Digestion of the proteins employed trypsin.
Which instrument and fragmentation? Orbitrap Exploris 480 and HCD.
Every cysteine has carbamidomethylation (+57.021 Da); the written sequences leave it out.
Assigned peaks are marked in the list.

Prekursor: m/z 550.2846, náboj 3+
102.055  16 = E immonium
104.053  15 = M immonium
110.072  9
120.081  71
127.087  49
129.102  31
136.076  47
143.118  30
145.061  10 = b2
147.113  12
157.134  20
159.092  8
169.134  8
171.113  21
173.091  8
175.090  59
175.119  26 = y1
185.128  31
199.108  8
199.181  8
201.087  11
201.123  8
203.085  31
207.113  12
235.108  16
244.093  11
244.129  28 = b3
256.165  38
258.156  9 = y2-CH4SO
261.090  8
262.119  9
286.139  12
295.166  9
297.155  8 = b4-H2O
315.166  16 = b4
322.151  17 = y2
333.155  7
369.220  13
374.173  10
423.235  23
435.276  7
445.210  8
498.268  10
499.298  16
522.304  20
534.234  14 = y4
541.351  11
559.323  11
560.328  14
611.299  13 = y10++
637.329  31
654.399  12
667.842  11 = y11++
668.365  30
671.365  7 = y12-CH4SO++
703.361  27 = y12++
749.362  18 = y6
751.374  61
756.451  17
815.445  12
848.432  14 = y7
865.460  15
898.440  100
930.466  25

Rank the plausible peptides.
  SGVALMEIVSKPDM(ox)R: secure
Likely also present: AMFNDVTFR (2+), giving 203.085 is b2, 423.235 is y3, 522.304 is y4, 637.329 is y5, 751.374 is y6, 898.440 is y7